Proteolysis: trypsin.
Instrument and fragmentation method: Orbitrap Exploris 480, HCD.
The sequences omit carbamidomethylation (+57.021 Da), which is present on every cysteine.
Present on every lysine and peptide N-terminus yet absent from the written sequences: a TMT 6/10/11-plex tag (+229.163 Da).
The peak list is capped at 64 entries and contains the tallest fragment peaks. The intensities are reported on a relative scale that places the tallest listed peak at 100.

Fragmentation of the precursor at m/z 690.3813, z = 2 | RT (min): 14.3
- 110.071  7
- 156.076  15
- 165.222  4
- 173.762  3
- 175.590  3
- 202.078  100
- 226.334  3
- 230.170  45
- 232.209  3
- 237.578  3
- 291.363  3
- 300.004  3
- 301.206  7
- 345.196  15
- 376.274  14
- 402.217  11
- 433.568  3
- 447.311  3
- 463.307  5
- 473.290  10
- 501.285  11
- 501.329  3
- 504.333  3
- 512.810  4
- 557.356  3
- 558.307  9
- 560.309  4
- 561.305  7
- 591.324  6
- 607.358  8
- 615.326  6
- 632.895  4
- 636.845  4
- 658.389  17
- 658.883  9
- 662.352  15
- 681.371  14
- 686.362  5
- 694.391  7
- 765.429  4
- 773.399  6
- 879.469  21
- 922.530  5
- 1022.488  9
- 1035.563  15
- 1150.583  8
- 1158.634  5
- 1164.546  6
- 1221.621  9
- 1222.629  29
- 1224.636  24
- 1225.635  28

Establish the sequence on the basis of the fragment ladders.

The precursor sits at m/z 690.3813 with charge 2+, so the neutral mass is 1378.748 Da.

y series (read from the C-terminus; start 19.018, water plus a proton):
y1 376.274: +357.256 = K(+229.16)
y2 463.307: +87.033 = S
y4 607.358: +144.051 = a gap (could be G + S, in either order)
y5 694.391: +87.033 = S
y6 765.429: +71.038 = A
y? 879.469: +114.040 = possibly N, or G + G
y? 1035.563: +156.094 = a gap (could be R, or G + V, in either order)
Final y -> MH+: 344.19 = D with the terminal +229.16

Start at 1.007 (a proton) and follow the b series from the N-terminus:
b1 345.196: +344.189 = D with the terminal +229.16
b2 402.217: +57.021 = G
b3 501.285: +99.068 = V
b4 558.307: +57.022 = G
b5 615.326: +57.019 = G
b6 686.362: +71.036 = A
b7 773.399: +87.037 = S

Reading, N- to C-terminus: DGVGGAS{144.051}SK (unresolved stretches are given as masses).

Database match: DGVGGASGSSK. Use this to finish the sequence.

GS weighs 144.053, for the gap of 144.051.
Peptide mass: 1378.746 Da (calculated).

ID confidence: 99%
Annotation: 230.170 -> intact tag, 879.469 -> y(8), 1035.563 -> y(10), 345.196 -> b(1), 681.371 -> precursor-H2O++, 376.274 -> y(1), 402.217 -> b(2), 501.285 -> b(3), 473.290 -> a(3), 558.307 -> b(4), 607.358 -> y(4), 694.391 -> y(5), 773.399 -> b(7), 615.326 -> b(5), 463.307 -> y(2), 686.362 -> b(6), 765.429 -> y(6)